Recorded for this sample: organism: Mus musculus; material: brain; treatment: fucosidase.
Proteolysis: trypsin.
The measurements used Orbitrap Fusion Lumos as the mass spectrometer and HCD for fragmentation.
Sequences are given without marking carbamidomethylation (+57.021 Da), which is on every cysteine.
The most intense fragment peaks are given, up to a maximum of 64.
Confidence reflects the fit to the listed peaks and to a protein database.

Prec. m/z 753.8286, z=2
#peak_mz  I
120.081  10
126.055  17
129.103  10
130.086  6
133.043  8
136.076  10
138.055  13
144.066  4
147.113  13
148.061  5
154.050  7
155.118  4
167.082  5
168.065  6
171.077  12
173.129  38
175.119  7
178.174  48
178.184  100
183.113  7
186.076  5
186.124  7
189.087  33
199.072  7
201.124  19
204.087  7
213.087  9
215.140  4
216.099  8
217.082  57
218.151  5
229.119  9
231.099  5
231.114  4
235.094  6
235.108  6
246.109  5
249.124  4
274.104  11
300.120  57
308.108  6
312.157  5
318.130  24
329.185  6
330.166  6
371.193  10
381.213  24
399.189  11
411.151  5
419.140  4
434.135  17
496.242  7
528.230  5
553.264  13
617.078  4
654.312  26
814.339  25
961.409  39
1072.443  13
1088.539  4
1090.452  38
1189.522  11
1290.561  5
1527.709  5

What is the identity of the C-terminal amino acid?
Residue: lysine (K).

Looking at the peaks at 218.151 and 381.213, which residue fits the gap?
The spacing of 163.062 matches tyrosine (Y), whose residue mass is 163.063.

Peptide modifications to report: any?
No, none.

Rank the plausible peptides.
SETVEFCTGDYAK (99%)

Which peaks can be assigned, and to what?
b2+ 217.082 | b3-H2O+ 300.120 | y8+ 961.409 | y9+ 1090.452 | a2+ 189.087 | y6+ 654.312 | y7+ 814.339 | b3+ 318.130 | y3+ 381.213 | y2-NH3+ 201.124 | internal CTGD 434.135 | y1+ 147.113 | y5+ 553.264 | y9-H2O+ 1072.443 | b4-H2O+ 399.189 | internal TGD 274.104 | y10+ 1189.522 | immonium Y 136.076 | immonium F 120.081 | y1-H2O+ 129.103 | internal VE 229.119 | internal ET-H2O 213.087 | immonium C(cam) 133.043 | b2-H2O+ 199.072 | y4+ 496.242 | internal FC 308.108 | internal YA 235.108 | internal ETV 330.166 | y1-NH3+ 130.086 | internal ET 231.099 | y2+ 218.151 | y11+ 1290.561 | internal ETV-H2O 312.157 | b5-H2O+ 528.230

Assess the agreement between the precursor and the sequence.
The mass error is +5.5 ppm, as the calculated m/z is 753.8245.

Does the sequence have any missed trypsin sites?
It has none.

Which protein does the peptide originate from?
Phytanoyl-CoA hydroxylase-interacting protein (PHYHIP, Q92561, Homo sapiens), residues 105 to 117; it is shared, with other genes numbering 2.

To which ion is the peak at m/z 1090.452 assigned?
m/z 1090.452 = y9+; the last 9 residues (EFCTGDYAK), charge 1+.